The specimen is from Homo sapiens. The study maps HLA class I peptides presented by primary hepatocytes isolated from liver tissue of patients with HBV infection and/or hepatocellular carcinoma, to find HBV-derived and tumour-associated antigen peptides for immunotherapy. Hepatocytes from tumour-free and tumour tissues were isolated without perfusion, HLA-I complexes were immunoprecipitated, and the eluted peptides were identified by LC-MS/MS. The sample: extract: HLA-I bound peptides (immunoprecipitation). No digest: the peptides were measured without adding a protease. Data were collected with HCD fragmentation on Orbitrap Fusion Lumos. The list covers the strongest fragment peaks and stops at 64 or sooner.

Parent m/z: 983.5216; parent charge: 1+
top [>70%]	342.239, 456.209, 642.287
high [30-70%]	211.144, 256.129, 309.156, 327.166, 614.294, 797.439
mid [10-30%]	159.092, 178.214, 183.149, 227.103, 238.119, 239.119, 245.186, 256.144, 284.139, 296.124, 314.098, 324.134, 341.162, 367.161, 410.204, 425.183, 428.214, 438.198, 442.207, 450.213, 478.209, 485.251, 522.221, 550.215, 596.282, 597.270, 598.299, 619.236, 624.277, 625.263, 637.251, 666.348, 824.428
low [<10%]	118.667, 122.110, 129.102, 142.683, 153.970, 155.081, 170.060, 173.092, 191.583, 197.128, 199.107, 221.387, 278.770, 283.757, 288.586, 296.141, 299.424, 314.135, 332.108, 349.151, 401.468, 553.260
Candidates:
1. WPGTAEPLL (confident)
PTMs: none; Theoretical neutral mass: 982.5124 Da; Intensity explained: 49%; Bond coverage: 6 of 8; Observed mass: 982.514 Da; Order taken from the database: A5-E6
Fragment annotation: 245.186 y_2, 342.239 y_3, 797.439 y_8, 284.139 b_2, 341.162 b_3, 442.207 b_4, 642.287 b_6, 624.277 b_6-H2O, 256.144 a_2, 614.294 a_6, 238.119 int PGT-H2O, 256.129 int PGT, 327.166 int PGTA, 456.209 int PGTAE, 553.260 int PGTAEP, 159.092 immonium W